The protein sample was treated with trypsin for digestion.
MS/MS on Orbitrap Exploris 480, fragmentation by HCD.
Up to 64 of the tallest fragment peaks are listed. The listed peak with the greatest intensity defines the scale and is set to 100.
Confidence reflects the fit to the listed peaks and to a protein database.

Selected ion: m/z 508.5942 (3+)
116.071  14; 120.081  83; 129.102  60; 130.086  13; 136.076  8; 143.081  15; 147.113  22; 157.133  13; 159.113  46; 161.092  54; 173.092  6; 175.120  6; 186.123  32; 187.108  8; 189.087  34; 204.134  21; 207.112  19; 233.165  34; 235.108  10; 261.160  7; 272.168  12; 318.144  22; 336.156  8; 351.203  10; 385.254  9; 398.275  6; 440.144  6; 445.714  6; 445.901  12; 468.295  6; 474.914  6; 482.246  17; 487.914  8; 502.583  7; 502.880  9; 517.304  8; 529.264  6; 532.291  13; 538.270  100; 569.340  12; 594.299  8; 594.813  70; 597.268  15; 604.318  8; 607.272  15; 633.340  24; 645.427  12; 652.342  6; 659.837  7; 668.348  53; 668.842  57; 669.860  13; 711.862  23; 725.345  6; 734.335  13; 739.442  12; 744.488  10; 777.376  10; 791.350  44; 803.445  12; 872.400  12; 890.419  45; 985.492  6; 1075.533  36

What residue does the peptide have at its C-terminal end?
K, that is, lysine.

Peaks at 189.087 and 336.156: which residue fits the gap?
Taking the difference yields 147.069, in agreement with phenylalanine (F), residue mass 147.068.

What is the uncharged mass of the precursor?
First m/z − 1.00728, then × 3: 1522.761 Da.

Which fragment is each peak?
147.113 is y1 +K; 204.134 is y2 +G; 351.203 is y3 +F; 482.246 is y4 +M; 597.268 is y5 +D; 734.335 is y6 +H; 791.350 is y7 +G; 890.419 is y8 +V; 445.714 is y8^2+; 1075.533 is y10 +GK; 538.270 is y10^2+; 594.813 is y11^2+ +I; 668.348 is y12^2+ +F; 445.901 is y12^3+; 711.862 is y13^2+ +S; 474.914 is y13^3+; 189.087 is b2 +TS; 336.156 is b3 +F; 129.102 is y1-H2O; 130.086 is y1-NH3; 186.123 is y2-H2O; 187.108 is y2-NH3; 872.400 is y8-H2O; 529.264 is y10-H2O^2+; 659.837 is y12-NH3^2+; 318.144 is b3-H2O; 161.092 is a2; 207.112 is SF-CO internal; 233.165 is FI-CO internal; 235.108 is SF internal; 261.160 is FI internal; 398.275 is IGKV internal; 120.081 is imm. F

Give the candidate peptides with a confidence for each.
TSFIGKVGHDMFGK 99%